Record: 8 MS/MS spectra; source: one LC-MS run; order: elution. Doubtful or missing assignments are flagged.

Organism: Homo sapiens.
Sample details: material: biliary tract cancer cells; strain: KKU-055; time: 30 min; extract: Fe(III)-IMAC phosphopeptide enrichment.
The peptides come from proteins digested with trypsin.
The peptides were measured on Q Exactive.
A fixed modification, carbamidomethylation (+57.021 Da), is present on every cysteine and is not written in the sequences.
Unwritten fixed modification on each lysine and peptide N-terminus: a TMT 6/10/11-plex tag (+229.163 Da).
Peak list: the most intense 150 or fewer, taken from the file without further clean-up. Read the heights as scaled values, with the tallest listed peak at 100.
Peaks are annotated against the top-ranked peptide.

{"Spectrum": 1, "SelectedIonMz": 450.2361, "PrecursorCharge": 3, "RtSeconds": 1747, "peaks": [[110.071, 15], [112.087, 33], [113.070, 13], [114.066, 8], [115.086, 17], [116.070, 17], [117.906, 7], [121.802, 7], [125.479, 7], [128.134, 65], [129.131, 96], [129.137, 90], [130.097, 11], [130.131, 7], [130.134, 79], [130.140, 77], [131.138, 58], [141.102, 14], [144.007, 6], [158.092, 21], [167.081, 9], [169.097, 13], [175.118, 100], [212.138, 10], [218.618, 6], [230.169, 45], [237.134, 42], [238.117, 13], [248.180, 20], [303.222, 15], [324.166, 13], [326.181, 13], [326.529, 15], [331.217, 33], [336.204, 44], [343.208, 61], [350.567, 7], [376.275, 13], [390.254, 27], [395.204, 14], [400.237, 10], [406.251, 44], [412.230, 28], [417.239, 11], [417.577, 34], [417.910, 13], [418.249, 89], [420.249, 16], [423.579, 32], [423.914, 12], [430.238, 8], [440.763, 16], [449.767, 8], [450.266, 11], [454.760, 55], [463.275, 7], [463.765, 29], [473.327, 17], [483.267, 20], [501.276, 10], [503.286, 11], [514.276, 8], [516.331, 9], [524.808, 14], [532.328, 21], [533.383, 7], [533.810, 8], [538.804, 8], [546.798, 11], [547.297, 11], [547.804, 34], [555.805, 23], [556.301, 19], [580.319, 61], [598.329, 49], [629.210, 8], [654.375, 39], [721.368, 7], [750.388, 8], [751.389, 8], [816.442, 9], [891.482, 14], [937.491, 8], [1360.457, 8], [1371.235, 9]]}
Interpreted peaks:
mz,ion
175.118,y1
343.208,y3
331.217,b1
418.249,b2
336.204,b4^2+
420.249,b6^2+
158.092,y1-NH3
326.181,y3-NH3
412.230,y4-H3PO4
483.267,y5-H3PO4
580.319,y6-H3PO4
417.239,y8-H3PO4^2+
400.237,b2-H2O
654.375,b4-NH3
454.760,b7-H3PO4^2+
503.286,b8-H3PO4^2+
538.804,b9-H3PO4^2+
303.222,a1
390.254,a2
417.577,precursor-H3PO4^3+
141.102,int. PA-CO
169.097,int. PA
112.087,Imm-R-NH3
230.169,cleaved tag
128.134,reporter ion
129.131,reporter ion
129.137,reporter ion
130.131,reporter ion
130.134,reporter ion
130.140,reporter ion
131.138,reporter ion
417.910,precursor-H3PO4^3+ isotope
Possible sequences:
1. TSPRPAS[+79.9663]PAR [99%]
Explained intensity: 63%
Bond coverage: 6 of 9
Protein's organism: Homo sapiens

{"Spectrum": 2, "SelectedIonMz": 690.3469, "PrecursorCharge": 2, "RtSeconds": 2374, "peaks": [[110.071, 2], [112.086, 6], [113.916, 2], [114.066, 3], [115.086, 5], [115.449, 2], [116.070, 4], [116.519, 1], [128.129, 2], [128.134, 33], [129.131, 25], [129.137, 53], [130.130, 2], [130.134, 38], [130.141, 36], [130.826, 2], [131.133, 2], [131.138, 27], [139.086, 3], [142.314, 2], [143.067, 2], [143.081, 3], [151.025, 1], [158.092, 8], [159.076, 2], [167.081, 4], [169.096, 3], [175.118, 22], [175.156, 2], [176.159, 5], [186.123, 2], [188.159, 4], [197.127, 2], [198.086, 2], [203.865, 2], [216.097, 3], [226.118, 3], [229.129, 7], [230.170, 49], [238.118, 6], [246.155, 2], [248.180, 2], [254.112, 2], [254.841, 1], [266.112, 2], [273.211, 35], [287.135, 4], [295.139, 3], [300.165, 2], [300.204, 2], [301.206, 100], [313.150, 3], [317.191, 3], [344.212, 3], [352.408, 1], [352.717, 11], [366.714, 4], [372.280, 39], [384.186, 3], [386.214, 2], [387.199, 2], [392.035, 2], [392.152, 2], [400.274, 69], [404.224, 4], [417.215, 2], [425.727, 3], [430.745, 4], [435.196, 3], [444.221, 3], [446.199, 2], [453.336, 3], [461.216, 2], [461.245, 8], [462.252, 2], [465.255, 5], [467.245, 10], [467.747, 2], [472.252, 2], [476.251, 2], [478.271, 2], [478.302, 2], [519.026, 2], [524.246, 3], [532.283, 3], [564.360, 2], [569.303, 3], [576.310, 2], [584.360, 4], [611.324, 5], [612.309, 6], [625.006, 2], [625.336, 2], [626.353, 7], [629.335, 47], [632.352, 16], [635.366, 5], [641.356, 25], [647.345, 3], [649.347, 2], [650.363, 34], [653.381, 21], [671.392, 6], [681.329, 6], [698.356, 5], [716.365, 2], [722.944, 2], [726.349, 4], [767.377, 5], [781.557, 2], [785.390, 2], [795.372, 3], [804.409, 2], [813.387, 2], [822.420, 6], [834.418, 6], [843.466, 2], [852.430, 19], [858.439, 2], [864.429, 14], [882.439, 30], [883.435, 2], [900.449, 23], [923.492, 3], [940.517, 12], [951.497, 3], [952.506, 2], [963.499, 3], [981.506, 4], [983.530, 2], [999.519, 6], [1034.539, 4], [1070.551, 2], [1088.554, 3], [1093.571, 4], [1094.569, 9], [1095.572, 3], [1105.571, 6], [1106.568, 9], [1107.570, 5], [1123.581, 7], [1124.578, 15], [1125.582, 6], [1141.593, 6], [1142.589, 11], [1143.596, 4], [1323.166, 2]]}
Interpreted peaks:
mz,ion
175.118,y1
246.155,y2
317.191,y3
404.224,y4
461.245,y5
532.283,y6
629.335,y7
301.206,b1
400.274,b2
584.360,b4
158.092,y1-NH3
229.129,y2-NH3
300.165,y3-NH3
386.214,y4-H2O
387.199,y4-NH3
444.221,y5-NH3
611.324,y7-H2O
612.309,y7-NH3
698.356,y8-H3PO4
785.390,y9-H3PO4
882.439,y10-H3PO4
981.506,y11-H3PO4
653.381,b5-H3PO4
273.211,a1
372.280,a2
641.356,precursor-H3PO4^2+
115.086,int. AA-CO
143.081,int. AA
159.076,int. SA
169.096,int. PA
197.127,int. VP
198.086,int. AGS-H2O
216.097,int. AGS
226.118,int. PAG
287.135,int. AGSA
313.150,int. PAGS
384.186,int. PAGSA
112.086,Imm-R-NH3
230.170,cleaved tag
128.129,reporter ion
128.134,reporter ion
129.131,reporter ion
129.137,reporter ion
130.130,reporter ion
130.134,reporter ion
130.141,reporter ion
131.133,reporter ion
131.138,reporter ion
462.252,y5 isotope
883.435,y10-H3PO4 isotope
Possible sequences:
1. AVPSS[+79.9663]PAGSAAR [95%]
2. AVPS[+79.9663]SPAGSAAR [5%]
The peaks do not settle the modification site.
Explained intensity: 64%
Bond coverage: 10 of 11
Protein's organism: Homo sapiens

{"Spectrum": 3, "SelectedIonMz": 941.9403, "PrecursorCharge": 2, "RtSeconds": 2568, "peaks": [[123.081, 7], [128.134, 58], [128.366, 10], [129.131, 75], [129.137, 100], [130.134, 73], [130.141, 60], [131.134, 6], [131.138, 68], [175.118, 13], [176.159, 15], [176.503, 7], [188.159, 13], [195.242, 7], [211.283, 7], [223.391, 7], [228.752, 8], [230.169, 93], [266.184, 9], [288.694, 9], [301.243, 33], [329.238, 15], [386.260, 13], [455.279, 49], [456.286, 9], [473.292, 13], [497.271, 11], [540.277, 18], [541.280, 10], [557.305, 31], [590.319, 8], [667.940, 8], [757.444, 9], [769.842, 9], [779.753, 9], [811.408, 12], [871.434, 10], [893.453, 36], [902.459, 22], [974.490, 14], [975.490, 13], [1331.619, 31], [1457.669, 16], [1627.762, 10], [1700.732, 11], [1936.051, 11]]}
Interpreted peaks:
mz,ion
175.118,y1
557.305,y5
974.490,y10
329.238,b1
386.260,b2
473.292,b3
540.277,y5-NH3
455.279,b3-H2O
811.408,b7-H3PO4
301.243,a1
230.169,cleaved tag
128.134,reporter ion
129.131,reporter ion
129.137,reporter ion
130.134,reporter ion
130.141,reporter ion
131.134,reporter ion
131.138,reporter ion
456.286,b3-H2O isotope
541.280,y5-NH3 isotope
975.490,y10 isotope
Possible sequences:
1. VGSPS[+79.9663]GDAASSTPPSTR [50%]
2. VGS[+79.9663]PSGDAASSTPPSTR [40%]
The peaks do not settle the modification site.
Protein's organism: Homo sapiens

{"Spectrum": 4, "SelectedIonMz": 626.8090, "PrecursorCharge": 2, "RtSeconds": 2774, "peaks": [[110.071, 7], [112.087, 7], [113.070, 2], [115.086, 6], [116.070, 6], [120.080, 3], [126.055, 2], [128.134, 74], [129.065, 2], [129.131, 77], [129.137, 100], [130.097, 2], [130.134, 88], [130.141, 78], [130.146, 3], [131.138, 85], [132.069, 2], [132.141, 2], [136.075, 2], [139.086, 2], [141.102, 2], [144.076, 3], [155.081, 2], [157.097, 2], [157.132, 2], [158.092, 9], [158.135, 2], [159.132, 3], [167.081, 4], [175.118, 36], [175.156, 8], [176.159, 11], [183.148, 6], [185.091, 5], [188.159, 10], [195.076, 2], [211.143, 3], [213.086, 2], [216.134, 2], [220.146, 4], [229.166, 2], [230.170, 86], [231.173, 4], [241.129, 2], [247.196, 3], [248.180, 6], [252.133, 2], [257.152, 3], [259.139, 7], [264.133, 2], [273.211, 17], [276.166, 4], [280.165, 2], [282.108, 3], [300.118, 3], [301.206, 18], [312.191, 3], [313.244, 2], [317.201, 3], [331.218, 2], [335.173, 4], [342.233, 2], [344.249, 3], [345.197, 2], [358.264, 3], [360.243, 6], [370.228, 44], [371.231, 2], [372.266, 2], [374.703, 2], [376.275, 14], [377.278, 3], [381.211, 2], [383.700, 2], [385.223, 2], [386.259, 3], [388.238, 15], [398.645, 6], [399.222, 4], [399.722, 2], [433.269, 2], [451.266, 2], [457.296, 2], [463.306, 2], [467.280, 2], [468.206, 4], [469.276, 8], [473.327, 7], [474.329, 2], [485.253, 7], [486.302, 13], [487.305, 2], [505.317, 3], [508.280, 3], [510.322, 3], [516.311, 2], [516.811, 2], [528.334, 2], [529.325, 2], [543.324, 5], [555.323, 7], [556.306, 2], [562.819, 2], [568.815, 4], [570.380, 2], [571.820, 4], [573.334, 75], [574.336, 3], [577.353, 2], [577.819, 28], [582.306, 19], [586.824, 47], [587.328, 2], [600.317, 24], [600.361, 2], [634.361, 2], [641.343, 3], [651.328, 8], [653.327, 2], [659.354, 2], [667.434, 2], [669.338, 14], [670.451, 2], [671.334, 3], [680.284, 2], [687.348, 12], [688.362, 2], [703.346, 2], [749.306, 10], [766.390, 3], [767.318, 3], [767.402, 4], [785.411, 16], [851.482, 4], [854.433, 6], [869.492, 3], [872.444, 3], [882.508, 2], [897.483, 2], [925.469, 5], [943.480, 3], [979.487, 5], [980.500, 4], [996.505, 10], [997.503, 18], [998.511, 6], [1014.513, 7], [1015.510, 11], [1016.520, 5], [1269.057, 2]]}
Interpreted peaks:
mz,ion
175.118,y1
276.166,y2
486.302,y4
573.334,y5
688.362,y6
785.411,y7
301.206,b1
468.206,b2
680.284,b4
767.318,b5
158.092,y1-NH3
259.139,y2-NH3
469.276,y4-NH3
555.323,y5-H2O
556.306,y5-NH3
671.334,y6-NH3
767.402,y7-H2O
854.433,y8-H3PO4
370.228,b2-H3PO4
467.280,b3-H3PO4
582.306,b4-H3PO4
669.338,b5-H3PO4
749.306,b5-H2O
766.390,b6-H3PO4
273.211,a1
577.819,precursor-H3PO4^2+
157.097,int. SP-CO
167.081,int. SP-H2O
183.148,int. PL-CO
185.091,int. SP
211.143,int. PL
213.086,int. PD
282.108,int. PDS-H2O
300.118,int. PDS
312.191,int. PLT
399.222,int. SPLT
112.087,Imm-R-NH3
230.170,cleaved tag
128.134,reporter ion
129.131,reporter ion
129.137,reporter ion
130.134,reporter ion
130.141,reporter ion
130.146,reporter ion
131.138,reporter ion
132.141,reporter ion isotope
231.173,cleaved tag isotope
371.231,b2-H3PO4 isotope
487.305,y4 isotope
574.336,y5 isotope
Possible sequences:
1. AS[+79.9663]PDSPLTR [99%]
Explained intensity: 69%
Bond coverage: 7 of 8
Protein's organism: Homo sapiens

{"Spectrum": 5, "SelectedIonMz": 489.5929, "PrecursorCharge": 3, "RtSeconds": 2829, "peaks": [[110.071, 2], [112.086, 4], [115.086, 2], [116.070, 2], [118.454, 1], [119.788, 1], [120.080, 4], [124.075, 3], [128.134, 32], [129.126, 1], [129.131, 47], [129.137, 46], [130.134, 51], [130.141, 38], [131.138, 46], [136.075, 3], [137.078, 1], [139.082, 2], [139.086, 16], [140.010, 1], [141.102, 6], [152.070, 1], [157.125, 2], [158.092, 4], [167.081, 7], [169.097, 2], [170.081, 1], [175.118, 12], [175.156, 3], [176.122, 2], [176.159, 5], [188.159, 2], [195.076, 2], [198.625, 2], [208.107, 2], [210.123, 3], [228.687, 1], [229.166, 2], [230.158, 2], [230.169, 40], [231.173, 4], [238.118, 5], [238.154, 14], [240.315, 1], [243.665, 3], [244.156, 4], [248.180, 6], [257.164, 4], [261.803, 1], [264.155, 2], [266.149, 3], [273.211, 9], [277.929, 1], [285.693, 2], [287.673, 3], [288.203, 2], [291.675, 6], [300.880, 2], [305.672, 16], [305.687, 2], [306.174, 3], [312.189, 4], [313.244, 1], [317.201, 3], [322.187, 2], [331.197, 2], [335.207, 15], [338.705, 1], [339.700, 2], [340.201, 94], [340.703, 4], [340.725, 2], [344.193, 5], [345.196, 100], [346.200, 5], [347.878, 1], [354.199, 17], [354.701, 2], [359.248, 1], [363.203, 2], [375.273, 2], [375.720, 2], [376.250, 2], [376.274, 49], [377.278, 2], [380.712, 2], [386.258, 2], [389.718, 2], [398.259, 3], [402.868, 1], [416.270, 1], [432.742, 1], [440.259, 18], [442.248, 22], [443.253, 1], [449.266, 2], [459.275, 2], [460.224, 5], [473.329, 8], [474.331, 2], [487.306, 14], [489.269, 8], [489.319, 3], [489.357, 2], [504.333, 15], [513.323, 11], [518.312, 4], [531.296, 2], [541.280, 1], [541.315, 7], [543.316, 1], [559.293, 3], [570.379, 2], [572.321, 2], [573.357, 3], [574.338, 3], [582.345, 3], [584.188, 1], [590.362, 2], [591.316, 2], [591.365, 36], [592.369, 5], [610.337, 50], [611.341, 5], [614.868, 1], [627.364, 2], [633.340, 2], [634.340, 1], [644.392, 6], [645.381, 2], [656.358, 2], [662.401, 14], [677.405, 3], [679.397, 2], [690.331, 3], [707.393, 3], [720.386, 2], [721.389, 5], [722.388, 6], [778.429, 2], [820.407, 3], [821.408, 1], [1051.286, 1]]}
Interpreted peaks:
mz,ion
376.274,y1
504.333,y2
591.365,y3
662.401,y4
345.196,b1
442.248,b2
541.315,b3
359.248,y1-NH3
487.306,y2-NH3
244.156,y2-NH3^2+
573.357,y3-H2O
574.338,y3-NH3
287.673,y3-NH3^2+
644.392,y4-H2O
645.381,y4-NH3
610.337,b4-H3PO4
707.393,b5-H3PO4
778.429,b6-H3PO4
317.201,a1
513.323,a3
141.102,int. PA-CO
169.097,int. PA
230.169,cleaved tag
128.134,reporter ion
129.126,reporter ion
129.131,reporter ion
129.137,reporter ion
130.134,reporter ion
130.141,reporter ion
131.138,reporter ion
231.173,cleaved tag isotope
346.200,b1 isotope
377.278,y1 isotope
443.253,b2 isotope
592.369,y3 isotope
611.341,b4-H3PO4 isotope
Possible sequences:
1. DPVS[+79.9663]PASQK [99%]
Explained intensity: 60%
Bond coverage: 7 of 8
Protein's organism: Homo sapiens

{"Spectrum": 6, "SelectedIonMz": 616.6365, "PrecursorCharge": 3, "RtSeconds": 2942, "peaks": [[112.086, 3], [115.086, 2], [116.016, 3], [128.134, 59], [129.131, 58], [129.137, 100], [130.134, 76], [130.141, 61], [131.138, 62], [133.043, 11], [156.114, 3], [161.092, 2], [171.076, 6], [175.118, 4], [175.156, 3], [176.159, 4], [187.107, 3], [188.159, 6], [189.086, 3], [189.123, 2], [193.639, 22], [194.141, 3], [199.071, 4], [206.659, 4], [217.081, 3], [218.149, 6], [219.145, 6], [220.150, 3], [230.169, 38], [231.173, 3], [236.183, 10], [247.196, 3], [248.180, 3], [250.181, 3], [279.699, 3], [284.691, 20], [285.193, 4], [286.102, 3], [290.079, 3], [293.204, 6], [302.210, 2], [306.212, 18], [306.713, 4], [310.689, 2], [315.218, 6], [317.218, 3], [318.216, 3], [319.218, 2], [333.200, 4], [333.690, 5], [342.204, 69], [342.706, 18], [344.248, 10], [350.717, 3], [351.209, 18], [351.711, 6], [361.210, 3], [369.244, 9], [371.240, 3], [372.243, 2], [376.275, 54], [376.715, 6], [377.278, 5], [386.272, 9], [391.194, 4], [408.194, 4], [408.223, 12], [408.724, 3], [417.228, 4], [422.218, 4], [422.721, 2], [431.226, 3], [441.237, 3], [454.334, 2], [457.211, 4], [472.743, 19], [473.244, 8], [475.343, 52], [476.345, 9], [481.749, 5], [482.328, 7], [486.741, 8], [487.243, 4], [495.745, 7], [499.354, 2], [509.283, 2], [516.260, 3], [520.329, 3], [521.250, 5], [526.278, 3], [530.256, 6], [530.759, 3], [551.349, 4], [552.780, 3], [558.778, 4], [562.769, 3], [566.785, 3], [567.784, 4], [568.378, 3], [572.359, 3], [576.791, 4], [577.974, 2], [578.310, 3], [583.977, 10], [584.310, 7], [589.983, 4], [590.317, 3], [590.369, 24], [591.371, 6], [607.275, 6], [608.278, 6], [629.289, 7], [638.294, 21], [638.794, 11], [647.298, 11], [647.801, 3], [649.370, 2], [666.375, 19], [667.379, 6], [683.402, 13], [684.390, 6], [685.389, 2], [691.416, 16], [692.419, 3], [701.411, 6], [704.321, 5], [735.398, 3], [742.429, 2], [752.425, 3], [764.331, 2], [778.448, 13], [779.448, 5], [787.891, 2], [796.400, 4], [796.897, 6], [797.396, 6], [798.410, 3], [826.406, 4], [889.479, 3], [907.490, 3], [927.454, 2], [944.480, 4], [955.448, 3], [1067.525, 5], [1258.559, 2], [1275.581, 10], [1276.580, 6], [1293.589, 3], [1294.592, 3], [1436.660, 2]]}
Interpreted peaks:
mz,ion
376.275,y1
475.343,y2
590.369,y3
691.416,y4
778.448,y5
907.490,y6
1067.525,y7
386.272,b1
193.639,b1^2+
499.354,b2
250.181,b2^2+
391.194,b4^2+
572.359,y3-H2O
889.479,y6-H2O
482.328,b2-NH3
568.378,b3-H3PO4
284.691,b3-H3PO4^2+
683.402,b4-H3PO4
342.204,b4-H3PO4^2+
422.218,b5-H3PO4^2+
486.741,b6-H3PO4^2+
530.256,b7-H3PO4^2+
1275.581,b9-H3PO4
638.294,b9-H3PO4^2+
583.977,precursor-H3PO4^3+
161.092,int. ST-CO
171.076,int. ST-H2O
189.086,int. ST
199.071,int. ES-H2O
217.081,int. ES
290.079,int. CE
112.086,Imm-R-NH3
133.043,Imm-C(cam)
230.169,cleaved tag
128.134,reporter ion
129.131,reporter ion
129.137,reporter ion
130.134,reporter ion
130.141,reporter ion
131.138,reporter ion
194.141,b1^2+ isotope
231.173,cleaved tag isotope
285.193,b3-H3PO4^2+ isotope
342.706,b4-H3PO4^2+ isotope
377.278,y1 isotope
422.721,b5-H3PO4^2+ isotope
476.345,y2 isotope
487.243,b6-H3PO4^2+ isotope
530.759,b7-H3PO4^2+ isotope
584.310,precursor-H3PO4^3+ isotope
591.371,y3 isotope
638.794,b9-H3PO4^2+ isotope
692.419,y4 isotope
779.448,y5 isotope
1276.580,b9-H3PO4 isotope
Possible sequences:
1. RLS[+79.9663]DCESTDVK [99%]
Explained intensity: 68%
Bond coverage: 9 of 10
Protein's organism: Homo sapiens

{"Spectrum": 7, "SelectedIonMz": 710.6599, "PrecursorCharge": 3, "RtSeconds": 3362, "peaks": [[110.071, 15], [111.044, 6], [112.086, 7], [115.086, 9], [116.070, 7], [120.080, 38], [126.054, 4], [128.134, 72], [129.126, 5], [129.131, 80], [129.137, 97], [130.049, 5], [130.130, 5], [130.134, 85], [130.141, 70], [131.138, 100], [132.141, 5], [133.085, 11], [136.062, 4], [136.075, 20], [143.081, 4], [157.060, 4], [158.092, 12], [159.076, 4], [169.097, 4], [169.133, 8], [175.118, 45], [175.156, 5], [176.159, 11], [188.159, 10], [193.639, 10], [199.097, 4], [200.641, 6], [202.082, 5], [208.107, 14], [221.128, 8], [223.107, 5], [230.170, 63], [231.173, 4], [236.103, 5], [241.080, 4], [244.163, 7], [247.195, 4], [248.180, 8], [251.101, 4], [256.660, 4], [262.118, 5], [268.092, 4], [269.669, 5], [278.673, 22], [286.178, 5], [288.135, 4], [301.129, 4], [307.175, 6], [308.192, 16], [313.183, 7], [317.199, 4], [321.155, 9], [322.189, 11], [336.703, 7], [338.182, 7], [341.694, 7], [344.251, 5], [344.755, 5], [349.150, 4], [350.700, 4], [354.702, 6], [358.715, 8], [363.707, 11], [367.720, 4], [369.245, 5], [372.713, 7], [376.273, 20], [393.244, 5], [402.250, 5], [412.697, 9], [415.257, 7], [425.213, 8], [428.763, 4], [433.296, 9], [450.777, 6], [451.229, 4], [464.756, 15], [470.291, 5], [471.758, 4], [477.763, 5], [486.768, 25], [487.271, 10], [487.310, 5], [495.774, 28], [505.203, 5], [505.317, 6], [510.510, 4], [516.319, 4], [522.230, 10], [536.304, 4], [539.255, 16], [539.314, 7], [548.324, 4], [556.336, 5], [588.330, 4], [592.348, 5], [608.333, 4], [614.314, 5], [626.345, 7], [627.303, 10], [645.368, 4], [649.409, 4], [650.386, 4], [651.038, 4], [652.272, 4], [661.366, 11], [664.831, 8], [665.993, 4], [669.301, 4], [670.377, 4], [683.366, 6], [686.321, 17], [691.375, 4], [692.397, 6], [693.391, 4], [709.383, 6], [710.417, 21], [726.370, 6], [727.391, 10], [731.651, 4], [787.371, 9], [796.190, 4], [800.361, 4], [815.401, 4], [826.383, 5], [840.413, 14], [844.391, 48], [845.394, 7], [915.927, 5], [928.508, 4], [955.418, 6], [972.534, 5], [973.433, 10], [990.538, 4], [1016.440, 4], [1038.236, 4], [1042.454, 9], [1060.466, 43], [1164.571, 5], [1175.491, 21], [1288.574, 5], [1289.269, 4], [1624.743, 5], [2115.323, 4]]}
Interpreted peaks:
mz,ion
175.118,y1
338.182,y2
425.213,y3
539.255,y4
686.321,y5
787.371,y6
844.391,y7
973.433,y8
1060.466,y9
1175.491,y10
1288.574,y11
193.639,b1^2+
244.163,b2^2+
158.092,y1-NH3
321.155,y2-NH3
522.230,y4-NH3
669.301,y5-NH3
826.383,y7-H2O
955.418,y8-H2O
1042.454,y9-H2O
470.291,b2-NH3
556.336,b3-H3PO4
278.673,b3-H3PO4^2+
322.189,b4-H3PO4^2+
372.713,b5-H3PO4^2+
412.697,b5-H2O^2+
972.534,b7-H3PO4
486.768,b7-H3PO4^2+
159.076,int. GT
202.082,int. NS
223.107,int. SY-CO
251.101,int. SY
262.118,int. FN
349.150,int. FNS
112.086,Imm-R-NH3
120.080,Imm-F
136.075,Imm-Y
230.170,cleaved tag
128.134,reporter ion
129.126,reporter ion
129.131,reporter ion
129.137,reporter ion
130.130,reporter ion
130.134,reporter ion
130.141,reporter ion
131.138,reporter ion
132.141,reporter ion isotope
231.173,cleaved tag isotope
487.271,b7-H3PO4^2+ isotope
845.394,y7 isotope
Possible sequences:
1. RTS[+79.9663]STLDSEGTFNSYR [90%]
2. RTSS[+79.9663]TLDSEGTFNSYR [5%]
The peaks do not settle the modification site.
Explained intensity: 63%
Bond coverage: 13 of 15
Protein's organism: Homo sapiens

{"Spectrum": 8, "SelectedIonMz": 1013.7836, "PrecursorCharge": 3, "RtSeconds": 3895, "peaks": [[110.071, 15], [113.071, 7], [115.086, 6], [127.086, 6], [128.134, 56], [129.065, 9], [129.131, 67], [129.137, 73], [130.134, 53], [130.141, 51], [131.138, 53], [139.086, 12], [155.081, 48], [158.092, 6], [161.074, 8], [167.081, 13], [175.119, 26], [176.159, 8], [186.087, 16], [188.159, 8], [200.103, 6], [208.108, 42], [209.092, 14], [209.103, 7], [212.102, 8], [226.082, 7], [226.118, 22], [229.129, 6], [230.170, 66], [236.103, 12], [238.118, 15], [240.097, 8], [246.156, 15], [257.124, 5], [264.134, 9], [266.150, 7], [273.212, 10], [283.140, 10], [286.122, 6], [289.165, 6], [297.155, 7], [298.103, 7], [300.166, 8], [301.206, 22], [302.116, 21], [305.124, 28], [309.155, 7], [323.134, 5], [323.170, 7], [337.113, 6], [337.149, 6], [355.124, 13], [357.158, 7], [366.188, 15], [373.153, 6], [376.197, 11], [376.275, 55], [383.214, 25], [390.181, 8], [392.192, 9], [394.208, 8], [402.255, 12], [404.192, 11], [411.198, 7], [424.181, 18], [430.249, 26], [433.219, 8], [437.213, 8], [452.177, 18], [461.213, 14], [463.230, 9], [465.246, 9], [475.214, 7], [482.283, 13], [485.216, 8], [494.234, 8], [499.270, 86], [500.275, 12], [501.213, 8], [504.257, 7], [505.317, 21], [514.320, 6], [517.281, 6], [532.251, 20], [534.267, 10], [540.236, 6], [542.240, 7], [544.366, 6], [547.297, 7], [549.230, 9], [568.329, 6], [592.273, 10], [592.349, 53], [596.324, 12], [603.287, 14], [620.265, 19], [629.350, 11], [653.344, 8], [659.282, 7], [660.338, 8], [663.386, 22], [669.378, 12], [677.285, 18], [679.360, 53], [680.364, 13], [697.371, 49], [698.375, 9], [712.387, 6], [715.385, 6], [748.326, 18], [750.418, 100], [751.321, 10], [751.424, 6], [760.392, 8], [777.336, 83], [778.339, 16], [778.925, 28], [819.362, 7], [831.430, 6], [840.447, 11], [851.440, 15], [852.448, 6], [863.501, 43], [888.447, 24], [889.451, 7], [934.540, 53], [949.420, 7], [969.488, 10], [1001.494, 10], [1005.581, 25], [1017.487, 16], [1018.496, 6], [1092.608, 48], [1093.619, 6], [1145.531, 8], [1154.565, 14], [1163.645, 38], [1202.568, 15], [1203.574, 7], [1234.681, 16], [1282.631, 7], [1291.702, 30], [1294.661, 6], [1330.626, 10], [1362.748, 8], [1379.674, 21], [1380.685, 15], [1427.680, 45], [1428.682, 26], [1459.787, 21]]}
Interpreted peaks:
mz,ion
175.119,y1
246.156,y2
383.214,y3
482.283,y4
629.350,y5
760.392,y6
831.430,y7
888.447,y8
1017.487,y9
1202.568,y11
1330.626,y13
1427.680,y14
301.206,b1
430.249,b2
949.420,b7
158.092,y1-NH3
229.129,y2-NH3
366.188,y3-NH3
499.270,b3-H3PO4
596.324,b4-H3PO4
697.371,b5-H3PO4
777.336,b5-H2O
851.440,b7-H3PO4
273.212,a1
402.255,a2
186.087,int. GAG
226.118,int. PGA
257.124,int. AQG
283.140,int. PGAG
302.116,int. PGM[+15.9949]
373.153,int. PGM[+15.9949]A
411.198,int. PGAGQ
501.213,int. PGM[+15.9949]AQ
540.236,int. PGAGQE
110.071,Imm-H
230.170,cleaved tag
128.134,reporter ion
129.131,reporter ion
129.137,reporter ion
130.134,reporter ion
130.141,reporter ion
131.138,reporter ion
500.275,b3-H3PO4 isotope
698.375,b5-H3PO4 isotope
778.339,b5-H2O isotope
852.448,b7-H3PO4 isotope
889.451,y8 isotope
1018.496,y9 isotope
1203.574,y11 isotope
1428.682,y14 isotope
Possible sequences:
1. AES[+79.9663]PTPGM[+15.9949]AQGMEPGAGQEGAMFVHAR [98%]
Explained intensity: 44%
Bond coverage: 15 of 26
Protein's organism: Homo sapiens